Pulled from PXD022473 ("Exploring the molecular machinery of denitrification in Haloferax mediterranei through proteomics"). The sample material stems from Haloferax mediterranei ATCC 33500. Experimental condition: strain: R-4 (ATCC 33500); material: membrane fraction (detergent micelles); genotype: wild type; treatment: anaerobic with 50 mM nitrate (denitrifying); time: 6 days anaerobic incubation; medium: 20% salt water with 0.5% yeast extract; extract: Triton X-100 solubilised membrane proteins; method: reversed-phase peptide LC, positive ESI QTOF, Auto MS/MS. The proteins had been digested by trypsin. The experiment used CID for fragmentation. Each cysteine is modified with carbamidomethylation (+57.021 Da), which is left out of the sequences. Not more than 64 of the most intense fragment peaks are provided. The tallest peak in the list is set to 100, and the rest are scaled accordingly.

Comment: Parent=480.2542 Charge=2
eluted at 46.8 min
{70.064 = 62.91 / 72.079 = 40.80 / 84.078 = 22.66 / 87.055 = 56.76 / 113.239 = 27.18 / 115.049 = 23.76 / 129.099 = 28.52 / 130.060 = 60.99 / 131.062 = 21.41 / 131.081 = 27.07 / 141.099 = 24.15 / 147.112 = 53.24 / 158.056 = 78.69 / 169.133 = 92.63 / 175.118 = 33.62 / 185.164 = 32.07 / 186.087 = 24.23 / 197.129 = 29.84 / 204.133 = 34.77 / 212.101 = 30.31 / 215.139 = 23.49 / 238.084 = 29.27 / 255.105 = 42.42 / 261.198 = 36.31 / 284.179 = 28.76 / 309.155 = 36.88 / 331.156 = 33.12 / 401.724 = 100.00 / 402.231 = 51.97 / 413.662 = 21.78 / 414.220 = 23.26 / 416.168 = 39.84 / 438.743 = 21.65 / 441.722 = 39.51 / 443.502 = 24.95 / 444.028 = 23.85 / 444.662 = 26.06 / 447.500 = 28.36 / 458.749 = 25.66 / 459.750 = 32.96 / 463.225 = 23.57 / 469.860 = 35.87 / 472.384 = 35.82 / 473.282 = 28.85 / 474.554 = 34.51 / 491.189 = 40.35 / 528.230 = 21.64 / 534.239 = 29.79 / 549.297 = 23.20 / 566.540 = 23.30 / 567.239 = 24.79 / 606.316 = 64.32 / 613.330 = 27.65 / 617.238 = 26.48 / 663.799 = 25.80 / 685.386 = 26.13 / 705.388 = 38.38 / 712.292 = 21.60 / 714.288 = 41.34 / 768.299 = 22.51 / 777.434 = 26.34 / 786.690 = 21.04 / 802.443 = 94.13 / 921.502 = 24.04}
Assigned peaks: 147.11 -> y1; 549.30 -> y5; 606.32 -> y6; 705.39 -> y7; 802.44 -> y8; 401.72 -> y8^2; 158.06 -> b1; 255.11 -> b2; 238.08 -> b2-17; 130.06 -> a1; 70.06 -> imm(P); 72.08 -> imm(V); 87.06 -> imm(N)
Potential peptides:
  [+43.0058]-NPVGTGPFK, probability 0.85
Modifications: carbamylation on the N-terminus
Theoretical neutral mass: 958.4872 Da
Matched intensity: 33%
Bond coverage: 5 of 8
Organism: Haloferax mediterranei
Measured neutral mass: 958.494 Da
Residues whose order the peaks leave open: T5-F8